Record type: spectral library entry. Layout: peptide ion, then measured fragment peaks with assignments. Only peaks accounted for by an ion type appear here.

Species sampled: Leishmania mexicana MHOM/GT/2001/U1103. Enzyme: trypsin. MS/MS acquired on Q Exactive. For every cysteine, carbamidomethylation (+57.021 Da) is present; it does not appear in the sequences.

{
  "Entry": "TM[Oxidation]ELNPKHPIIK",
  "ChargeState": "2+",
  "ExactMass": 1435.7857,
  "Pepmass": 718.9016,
  "masses": [110.072,129.103,130.087,147.113,183.151,185.093,211.144,226.155,249.091,260.198,277.087,314.136,378.133,470.335,491.219,573.351,605.263,607.393,832.544,946.580,949.454,1188.714],
  "heights": [24,73,15,47,22,45,30,36,73,65,4,29,68,100,11,11,6,26,57,21,20,8],
  "assignment": ["immonium H","y1-H2O","y1-NH3","y1","int(PI-CO)","b2-CH4SO","int(PI)","int(PK)","b2","y2","int(M[Oxidation]E)","b3-CH4SO","b3","y4","b4","int(PKHPI)","b5","y5","y7","y8","b8-H2O","y10"]
}
Match probability: 99%

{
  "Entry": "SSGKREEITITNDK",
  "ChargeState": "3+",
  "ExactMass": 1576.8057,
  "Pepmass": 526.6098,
  "masses": [129.102,130.087,147.077,147.113,175.072,187.144,215.139,262.140,331.126,376.184,387.689,477.233,494.754,497.597,497.933,520.607,590.315,691.363,702.379,702.878,745.901,774.372,970.504],
  "heights": [94,40,52,44,20,39,21,45,14,31,10,100,9,9,10,35,33,60,36,37,7,41,9],
  "assignment": ["y1-H2O","y1-NH3","a2","y1","b2","int(IT-CO)","int(IT)","y2","int(TND)","y3","b7++","y4","b9++","y13+++","y13+++ isotope","prec-H2O+++","y5","y6","y12++","y12++ isotope","y13++","b7","b9-H2O"]
}
Match probability: 99%